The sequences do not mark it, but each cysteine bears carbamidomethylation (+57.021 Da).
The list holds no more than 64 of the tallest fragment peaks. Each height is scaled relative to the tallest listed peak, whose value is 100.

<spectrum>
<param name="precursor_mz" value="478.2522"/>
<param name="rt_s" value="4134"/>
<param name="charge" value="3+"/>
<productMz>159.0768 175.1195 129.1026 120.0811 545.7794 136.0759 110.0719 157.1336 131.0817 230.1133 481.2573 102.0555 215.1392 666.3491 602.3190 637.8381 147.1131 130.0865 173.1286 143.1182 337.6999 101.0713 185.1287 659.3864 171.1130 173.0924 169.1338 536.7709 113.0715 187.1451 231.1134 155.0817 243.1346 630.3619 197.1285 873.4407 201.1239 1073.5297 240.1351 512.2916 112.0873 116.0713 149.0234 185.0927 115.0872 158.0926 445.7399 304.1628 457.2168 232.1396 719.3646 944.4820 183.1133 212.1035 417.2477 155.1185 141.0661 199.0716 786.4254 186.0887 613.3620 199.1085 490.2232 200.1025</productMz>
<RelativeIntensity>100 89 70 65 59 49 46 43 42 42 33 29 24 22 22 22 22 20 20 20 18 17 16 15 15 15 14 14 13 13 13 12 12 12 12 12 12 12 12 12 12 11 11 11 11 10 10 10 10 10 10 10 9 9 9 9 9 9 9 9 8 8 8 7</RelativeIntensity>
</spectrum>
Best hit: TGAIEASETRLER (prob. 0.99)
Monoisotopic mass: 1431.7318 Da
Mass error: +2.1 ppm
Matched intensity: 52%
Bond coverage: 10 of 12
Neutral mass: 1431.735 Da
Interpreted peaks: 102.0555 immonium E, 112.0873 immonium R-NH3, 131.0817 a2, 141.0661 b2-H2O, 157.1336 internal AI-CO, 158.0926 y1-NH3, 159.0768 b2, 175.1195 y1, 185.1287 internal AI, 212.1035 b3-H2O, 215.1392 internal IE-CO, 230.1133 b3, 243.1346 internal IE, 304.1628 y2, 337.6999 y5^2+, 417.2477 y3, 445.7399 y7^2+, 481.2573 y8^2+, 536.7709 y9-H2O^2+, 545.7794 y9^2+, 602.3190 y10^2+, 637.8381 y11^2+, 666.3491 y12^2+, 873.4407 y7-NH3, 944.4820 y8-NH3, 1073.5297 y9-NH3

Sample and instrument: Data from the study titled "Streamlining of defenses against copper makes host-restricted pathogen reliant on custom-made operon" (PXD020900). The sample analysed here came from Bordetella bronchiseptica. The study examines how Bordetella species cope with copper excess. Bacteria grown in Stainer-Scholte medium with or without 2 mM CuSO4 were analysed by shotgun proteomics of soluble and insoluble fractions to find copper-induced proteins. The sample: material: cells; medium: Stainer-Scholte medium. Digestion was done with trypsin. MS used: Q Exactive.